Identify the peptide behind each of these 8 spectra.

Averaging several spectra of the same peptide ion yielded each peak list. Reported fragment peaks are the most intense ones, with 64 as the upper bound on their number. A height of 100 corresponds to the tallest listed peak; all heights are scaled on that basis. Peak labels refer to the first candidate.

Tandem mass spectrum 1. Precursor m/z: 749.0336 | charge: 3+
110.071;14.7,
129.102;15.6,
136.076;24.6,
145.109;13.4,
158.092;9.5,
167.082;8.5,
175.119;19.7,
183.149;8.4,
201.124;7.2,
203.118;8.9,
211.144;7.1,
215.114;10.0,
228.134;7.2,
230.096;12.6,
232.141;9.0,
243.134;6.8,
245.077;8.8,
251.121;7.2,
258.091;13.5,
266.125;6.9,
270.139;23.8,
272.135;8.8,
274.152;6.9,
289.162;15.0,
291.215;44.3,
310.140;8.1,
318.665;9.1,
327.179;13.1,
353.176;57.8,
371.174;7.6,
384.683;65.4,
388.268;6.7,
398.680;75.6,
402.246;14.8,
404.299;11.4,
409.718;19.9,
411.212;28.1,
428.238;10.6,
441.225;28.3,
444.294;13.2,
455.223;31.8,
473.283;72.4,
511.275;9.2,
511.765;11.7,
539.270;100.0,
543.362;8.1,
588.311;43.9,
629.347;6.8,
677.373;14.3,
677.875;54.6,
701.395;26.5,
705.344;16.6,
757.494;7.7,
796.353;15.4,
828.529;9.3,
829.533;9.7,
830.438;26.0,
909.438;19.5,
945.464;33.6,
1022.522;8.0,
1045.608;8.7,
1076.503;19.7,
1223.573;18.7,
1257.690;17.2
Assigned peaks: imm H = 110.071, whole tag = 145.109, y1-NH3 = 158.092, y1 = 175.119, y2-NH3 = 215.114, int IGG = 228.134, int PC(+57.02)-CO = 230.096, y2 = 232.141, int EI = 243.134, int DE = 245.077, int PC(+57.02) = 258.091, int HQ = 266.125, b3 2+ = 270.139, y3-NH3 = 272.135, b1 = 274.152, y3 = 289.162, b4 2+ = 318.665, int PC(+57.02)I = 371.174, b5 2+ = 398.680, y4 = 402.246, b2 = 411.212, b6 2+ = 455.223, y5 = 473.283, a3 = 511.275, b7 2+ = 511.765, b3 = 539.270, y6 = 588.311, y7 = 701.395, b5 = 796.353, y8 = 830.438, b6 = 909.438, y9 = 945.464, b7 = 1022.522, y10 = 1076.503, y11 = 1223.573
Peptide: (+144.10)-EHQPC(+57.02)IIFMDEIDAIGGR
Certainty: firm, 99%

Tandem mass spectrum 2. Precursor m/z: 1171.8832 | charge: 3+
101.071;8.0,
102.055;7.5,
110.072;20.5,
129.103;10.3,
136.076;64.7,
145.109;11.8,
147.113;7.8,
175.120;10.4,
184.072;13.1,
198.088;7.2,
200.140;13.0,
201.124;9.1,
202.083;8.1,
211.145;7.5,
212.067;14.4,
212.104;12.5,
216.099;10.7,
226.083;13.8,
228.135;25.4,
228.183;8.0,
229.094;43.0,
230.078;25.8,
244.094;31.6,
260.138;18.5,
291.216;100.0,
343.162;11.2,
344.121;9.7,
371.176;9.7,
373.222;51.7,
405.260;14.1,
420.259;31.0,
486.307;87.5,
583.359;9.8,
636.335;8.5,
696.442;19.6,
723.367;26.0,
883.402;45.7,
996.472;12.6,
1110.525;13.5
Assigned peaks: imm Q = 101.071, imm E = 102.055, imm Y = 136.076, whole tag = 145.109, int QS-H2O = 198.088, int IN-CO = 200.140, int SI = 201.124, int LP = 211.145, int QS = 216.099, int EN-H2O = 226.083, int IN = 228.135, int NN = 229.094, int EN = 244.094, b1 = 260.138, y1 = 291.216, int VEN = 343.162, int PIC(+57.02) = 371.176, b2 = 373.222, y2 = 420.259, b3 = 486.307, b4 = 583.359, y4 = 636.335, b5 = 696.442, y5 = 723.367, y6 = 883.402, y8 = 1110.525
Peptide: (+144.10)-DILPIC(+57.02)VENEQSINEYNNNNLC(+57.02)SSEEK(+144.10)
Certainty: good, 90%

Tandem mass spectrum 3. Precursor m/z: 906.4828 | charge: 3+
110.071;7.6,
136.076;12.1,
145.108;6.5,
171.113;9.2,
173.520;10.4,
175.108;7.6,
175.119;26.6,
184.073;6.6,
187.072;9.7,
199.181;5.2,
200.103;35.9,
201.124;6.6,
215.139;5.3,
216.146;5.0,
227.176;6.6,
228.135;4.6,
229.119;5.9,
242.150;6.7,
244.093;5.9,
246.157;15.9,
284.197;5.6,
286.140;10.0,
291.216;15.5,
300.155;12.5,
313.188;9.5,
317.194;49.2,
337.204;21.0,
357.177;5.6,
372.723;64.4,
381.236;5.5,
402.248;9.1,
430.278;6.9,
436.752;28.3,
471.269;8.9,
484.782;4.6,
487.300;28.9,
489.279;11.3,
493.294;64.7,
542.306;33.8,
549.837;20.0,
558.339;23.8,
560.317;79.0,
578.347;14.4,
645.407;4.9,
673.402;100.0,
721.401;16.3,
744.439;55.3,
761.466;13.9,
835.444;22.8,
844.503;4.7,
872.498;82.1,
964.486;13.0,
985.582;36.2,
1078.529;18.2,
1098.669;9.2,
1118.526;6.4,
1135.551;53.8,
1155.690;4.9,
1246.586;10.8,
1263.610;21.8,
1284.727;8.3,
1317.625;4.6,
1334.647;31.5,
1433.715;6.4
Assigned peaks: imm Y = 136.076, whole tag = 145.108, int LG = 171.113, y1 = 175.119, int GE = 187.072, int LL-CO = 199.181, int AQ = 200.103, int EV-CO = 201.124, b1 = 216.146, int LL = 227.176, int EV = 229.119, int QL = 242.150, int NE = 244.093, y2 = 246.157, int LLG = 284.197, int GEV = 286.140, int LGE = 300.155, int IAQ = 313.188, y3 = 317.194, int GEVA = 357.177, b3 = 402.248, y4 = 430.278, b4-H2O = 471.269, y5 = 487.300, b4 = 489.279, b5-H2O = 542.306, y6 = 558.339, b5 = 560.317, a6 = 645.407, b6 = 673.402, y7 = 721.401, b7 = 744.439, y8 = 835.444, a8 = 844.503, b8 = 872.498, y9 = 964.486, b9 = 985.582, y10 = 1078.529, b10 = 1098.669, y11-NH3 = 1118.526, y11 = 1135.551, b11 = 1155.690, y12-NH3 = 1246.586, y12 = 1263.610, b12 = 1284.727, y13-NH3 = 1317.625, y13 = 1334.647, y14 = 1433.715
Peptide: (+144.10)-AVSSAIAQLLGEVAQGNENYAGIAAR
Certainty: firm, 99%

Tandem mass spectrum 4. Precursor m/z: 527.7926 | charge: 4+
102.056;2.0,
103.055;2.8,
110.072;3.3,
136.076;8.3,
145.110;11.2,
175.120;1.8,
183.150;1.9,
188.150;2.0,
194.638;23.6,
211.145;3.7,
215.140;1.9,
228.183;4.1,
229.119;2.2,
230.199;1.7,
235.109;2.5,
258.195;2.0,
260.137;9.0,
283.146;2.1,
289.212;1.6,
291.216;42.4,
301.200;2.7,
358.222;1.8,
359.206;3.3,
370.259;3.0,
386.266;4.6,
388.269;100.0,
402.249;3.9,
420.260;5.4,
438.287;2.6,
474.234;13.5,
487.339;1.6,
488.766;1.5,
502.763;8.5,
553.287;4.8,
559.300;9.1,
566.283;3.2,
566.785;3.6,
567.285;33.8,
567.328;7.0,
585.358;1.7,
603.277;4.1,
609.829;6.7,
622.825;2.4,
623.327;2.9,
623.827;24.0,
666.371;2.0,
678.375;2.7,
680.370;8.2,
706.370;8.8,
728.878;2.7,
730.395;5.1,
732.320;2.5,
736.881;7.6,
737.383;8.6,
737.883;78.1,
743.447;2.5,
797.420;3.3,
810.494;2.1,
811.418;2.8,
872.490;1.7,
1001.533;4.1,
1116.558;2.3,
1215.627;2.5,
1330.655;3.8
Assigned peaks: imm E = 102.056, whole tag = 145.110, y2 2+ = 194.638, int LD = 229.119, b1 = 260.137, y1 = 291.216, b2 = 359.206, y2-H2O = 370.259, y2 = 388.269, int EK(+144.10) = 402.249, b3 = 474.234, y3 = 487.339, b6 2+ = 502.763, b7 2+ = 567.285, b4 = 603.277, b8 2+ = 623.827, b9 2+ = 680.370, b10-H2O 2+ = 728.878, b5 = 732.320, b10 2+ = 737.883, b11 2+ = 811.418
Peptide: (+144.10)-DVDEEK(+144.10)ELLDFVPK(+144.10)
Certainty: firm, 99%

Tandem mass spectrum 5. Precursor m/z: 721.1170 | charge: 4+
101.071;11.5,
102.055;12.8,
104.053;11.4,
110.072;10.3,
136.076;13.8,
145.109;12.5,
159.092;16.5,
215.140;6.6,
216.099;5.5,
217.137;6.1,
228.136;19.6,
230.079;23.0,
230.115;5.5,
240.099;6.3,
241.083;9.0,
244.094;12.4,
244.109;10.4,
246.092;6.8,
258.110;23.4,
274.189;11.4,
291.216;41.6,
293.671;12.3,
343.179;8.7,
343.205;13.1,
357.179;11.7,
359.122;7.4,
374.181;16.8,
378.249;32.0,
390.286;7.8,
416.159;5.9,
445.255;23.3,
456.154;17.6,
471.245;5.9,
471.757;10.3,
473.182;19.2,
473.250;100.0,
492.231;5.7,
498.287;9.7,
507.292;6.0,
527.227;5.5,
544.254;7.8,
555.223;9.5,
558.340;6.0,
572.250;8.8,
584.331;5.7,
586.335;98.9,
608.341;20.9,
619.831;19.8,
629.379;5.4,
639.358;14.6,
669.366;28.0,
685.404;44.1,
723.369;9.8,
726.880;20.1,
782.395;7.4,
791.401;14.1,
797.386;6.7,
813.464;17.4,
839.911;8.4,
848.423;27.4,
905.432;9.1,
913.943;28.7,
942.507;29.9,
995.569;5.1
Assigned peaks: imm Q = 101.071, imm E = 102.055, imm M = 104.053, whole tag = 145.109, int NE-CO = 216.099, int VQ = 228.136, int QE-CO = 230.115, int QE-H2O = 240.099, int NE = 244.094, int MN = 246.092, int QE = 258.110, y1-NH3 = 274.189, y1 = 291.216, int VQE = 357.179, int NED = 359.122, b2 = 374.181, y2 = 378.249, a3 = 445.255, b3 = 473.250, y6 2+ = 498.287, y3 = 507.292, a4 = 558.340, b4 = 586.335, y4 = 608.341, y8 2+ = 619.831, y9 2+ = 669.366, b5 = 685.404, y5 = 723.369, y10 2+ = 726.880, y11-H2O 2+ = 782.395, y11 2+ = 791.401, b6 = 813.464, y12-NH3 2+ = 839.911, y12 2+ = 848.423, y13-NH3 2+ = 905.432, y13 2+ = 913.943, b7 = 942.507, y6 = 995.569
Peptide: (+144.10)-DNVIVQEIMNEDVNEK(+144.10)DTESK(+144.10)
Certainty: firm, 99%

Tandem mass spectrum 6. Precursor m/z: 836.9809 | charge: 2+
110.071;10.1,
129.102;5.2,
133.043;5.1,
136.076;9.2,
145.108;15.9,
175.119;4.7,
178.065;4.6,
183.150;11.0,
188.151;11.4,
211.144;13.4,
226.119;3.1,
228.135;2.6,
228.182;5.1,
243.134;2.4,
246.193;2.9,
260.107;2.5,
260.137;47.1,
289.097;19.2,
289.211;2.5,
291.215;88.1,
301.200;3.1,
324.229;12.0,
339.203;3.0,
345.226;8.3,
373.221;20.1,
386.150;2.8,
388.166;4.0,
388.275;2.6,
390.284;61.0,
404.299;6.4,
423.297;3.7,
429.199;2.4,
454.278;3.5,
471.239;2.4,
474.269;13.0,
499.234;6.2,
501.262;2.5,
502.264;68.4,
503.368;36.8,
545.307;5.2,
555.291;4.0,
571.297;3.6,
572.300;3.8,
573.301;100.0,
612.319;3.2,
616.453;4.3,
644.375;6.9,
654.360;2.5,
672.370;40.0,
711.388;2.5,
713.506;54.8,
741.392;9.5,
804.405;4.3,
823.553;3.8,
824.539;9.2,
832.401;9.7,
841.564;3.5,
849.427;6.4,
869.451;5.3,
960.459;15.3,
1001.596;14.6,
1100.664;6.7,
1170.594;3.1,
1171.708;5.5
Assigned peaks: imm C(cam) = 133.043, whole tag = 145.108, int PI-CO = 183.150, int PI = 211.144, int QP = 226.119, int LE = 243.134, int VC(+57.02) = 260.107, b1 = 260.137, int C(+57.02)Q = 289.097, y1 = 291.215, int PII = 324.229, int QPI = 339.203, a2 = 345.226, b2 = 373.221, int C(+57.02)QP = 386.150, int VC(+57.02)Q = 388.166, y2 = 390.284, int PIIV = 423.297, a3 = 474.269, int C(+57.02)QPI = 499.234, b3 = 502.264, y3 = 503.368, a4 = 545.307, b4-H2O = 555.291, b4 = 573.301, y4 = 616.453, a5 = 644.375, b5-H2O = 654.360, b5 = 672.370, y5 = 713.506, a6 = 804.405, y6-NH3 = 824.539, b6 = 832.401, y6 = 841.564, b7 = 960.459, y7 = 1001.596, y8 = 1100.664, b9 = 1170.594, y9 = 1171.708
Peptide: (+144.10)-DLEAVC(+57.02)QPIIVK(+144.10)
Certainty: firm, 99%

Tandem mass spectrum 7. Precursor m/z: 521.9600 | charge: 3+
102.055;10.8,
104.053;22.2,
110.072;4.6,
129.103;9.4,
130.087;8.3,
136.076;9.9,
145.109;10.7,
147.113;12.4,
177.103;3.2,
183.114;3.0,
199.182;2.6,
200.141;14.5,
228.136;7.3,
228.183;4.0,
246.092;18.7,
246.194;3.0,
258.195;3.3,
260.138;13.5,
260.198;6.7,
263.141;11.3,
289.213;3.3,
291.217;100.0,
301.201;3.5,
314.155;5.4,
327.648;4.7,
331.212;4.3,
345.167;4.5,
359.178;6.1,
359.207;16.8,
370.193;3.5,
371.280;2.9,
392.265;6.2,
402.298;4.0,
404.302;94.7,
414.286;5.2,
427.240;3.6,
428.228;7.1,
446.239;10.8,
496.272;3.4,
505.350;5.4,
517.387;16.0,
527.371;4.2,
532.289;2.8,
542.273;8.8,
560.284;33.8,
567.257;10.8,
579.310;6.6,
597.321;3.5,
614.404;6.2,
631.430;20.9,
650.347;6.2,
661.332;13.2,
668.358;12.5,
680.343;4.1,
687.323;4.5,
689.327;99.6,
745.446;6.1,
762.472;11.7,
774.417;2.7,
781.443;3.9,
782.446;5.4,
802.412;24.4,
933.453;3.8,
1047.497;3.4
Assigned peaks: imm E = 102.055, imm M = 104.053, whole tag = 145.109, int NI-CO = 200.141, int NI = 228.136, int MN = 246.092, b1 = 260.138, y1 = 291.217, a2 = 331.212, int IMN = 359.178, b2 = 359.207, y2 = 404.302, b3-H2O = 428.228, b3 = 446.239, y3 = 517.387, a4 = 532.289, b4-H2O = 542.273, b4 = 560.284, y4-NH3 = 614.404, y4 = 631.430, a5 = 661.332, b5 = 689.327, y5-NH3 = 745.446, y5 = 762.472, a6 = 774.417, precursor 2+ = 782.446, b6 = 802.412, b7 = 933.453, b8 = 1047.497
Peptide: (+144.10)-DVSNEIMNIIK(+144.10)
Certainty: firm, 99%

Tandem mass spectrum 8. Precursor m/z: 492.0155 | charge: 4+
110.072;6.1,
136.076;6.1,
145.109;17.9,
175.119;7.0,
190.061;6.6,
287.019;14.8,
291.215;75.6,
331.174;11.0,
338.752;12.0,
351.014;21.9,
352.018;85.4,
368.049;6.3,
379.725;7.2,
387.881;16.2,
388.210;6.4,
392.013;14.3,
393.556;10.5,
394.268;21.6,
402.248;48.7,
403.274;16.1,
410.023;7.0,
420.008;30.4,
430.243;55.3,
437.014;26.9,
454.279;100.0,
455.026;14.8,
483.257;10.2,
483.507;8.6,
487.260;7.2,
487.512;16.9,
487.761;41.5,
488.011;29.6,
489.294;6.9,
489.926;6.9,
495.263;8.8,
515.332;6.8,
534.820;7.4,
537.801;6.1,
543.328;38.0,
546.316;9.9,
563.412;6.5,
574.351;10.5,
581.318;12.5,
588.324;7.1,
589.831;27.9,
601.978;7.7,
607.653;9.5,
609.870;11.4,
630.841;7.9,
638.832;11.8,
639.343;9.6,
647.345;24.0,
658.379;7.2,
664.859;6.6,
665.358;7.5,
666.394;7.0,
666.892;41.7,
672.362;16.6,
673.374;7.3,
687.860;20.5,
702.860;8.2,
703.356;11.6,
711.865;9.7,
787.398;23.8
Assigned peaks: imm H = 110.072, imm Y = 136.076, whole tag = 145.109, y1 = 291.215, b2 = 331.174, y7 3+ = 393.556, a3 = 402.248, b3 = 430.243, y2 = 454.279, precursor-H2O 4+ = 487.512, precursor-NH3 4+ = 487.761, precursor-NH3 4+ isotope = 488.011, y5 2+ = 489.294, a4 = 515.332, y6-NH3 2+ = 537.801, b4 = 543.328, y6 2+ = 546.316, y7-NH3 2+ = 581.318, int SNK(+144.10)N = 588.324, y7 2+ = 589.831, b9 2+ = 630.841, y8-NH3 2+ = 638.832, y8-NH3 2+ isotope = 639.343, y8 2+ = 647.345, b10 2+ = 687.860, y9-H2O 2+ = 702.860, y9-NH3 2+ = 703.356, y9 2+ = 711.865, b6 = 787.398
Peptide: (+144.10)-EGVLEDSNK(+144.10)NHYK(+144.10)
Certainty: firm, 99%

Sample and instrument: Species of origin: Plasmodium falciparum. Fragmentation method: HCD.